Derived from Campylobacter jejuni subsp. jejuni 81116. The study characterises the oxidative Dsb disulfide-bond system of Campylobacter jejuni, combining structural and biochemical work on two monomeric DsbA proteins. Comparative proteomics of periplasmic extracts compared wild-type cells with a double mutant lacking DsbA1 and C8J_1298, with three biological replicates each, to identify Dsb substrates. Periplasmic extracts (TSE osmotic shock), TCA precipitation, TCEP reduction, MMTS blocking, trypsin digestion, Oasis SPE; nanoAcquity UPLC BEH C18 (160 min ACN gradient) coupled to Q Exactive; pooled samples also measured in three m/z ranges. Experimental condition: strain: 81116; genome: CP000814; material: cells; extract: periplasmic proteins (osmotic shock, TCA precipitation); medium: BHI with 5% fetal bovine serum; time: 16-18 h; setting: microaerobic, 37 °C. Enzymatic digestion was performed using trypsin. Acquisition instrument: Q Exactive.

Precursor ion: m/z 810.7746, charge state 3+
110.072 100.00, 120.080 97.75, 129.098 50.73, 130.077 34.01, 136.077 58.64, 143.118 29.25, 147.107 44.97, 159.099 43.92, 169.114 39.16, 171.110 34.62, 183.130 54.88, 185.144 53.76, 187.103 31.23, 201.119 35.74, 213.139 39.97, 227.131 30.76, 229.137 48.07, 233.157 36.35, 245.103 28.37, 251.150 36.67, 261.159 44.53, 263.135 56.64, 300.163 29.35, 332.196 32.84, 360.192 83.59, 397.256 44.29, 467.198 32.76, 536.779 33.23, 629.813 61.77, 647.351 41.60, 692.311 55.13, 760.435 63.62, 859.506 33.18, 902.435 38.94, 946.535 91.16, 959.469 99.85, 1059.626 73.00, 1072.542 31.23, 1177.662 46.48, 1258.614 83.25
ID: ANSGHPGAPLGLADILSVLSYHLK
Chance of being right: 99%
Modifications: none
Elemental formula: C110H176N30O32
Calculated mass: 2429.3067 Da
Precursor mass error: -1.9 ppm
Measured neutral mass: 2429.302 Da
Order not fixed by the main ion series: A1-H5, P6-A8, P9-L10, A13-D14, S20-Y21, H22-K24
Identified fragments:
mz,ion
397.256,y3
647.351,y5
760.435,y6
859.506,y7
946.535,y8
1059.626,y9
467.198,b5
692.311,b8
902.435,b10
959.469,b11
1072.542,b12
536.779,b12 2+
1258.614,b14
629.813,b14 2+
251.150,HL internal
110.072,imm. H
136.077,imm. Y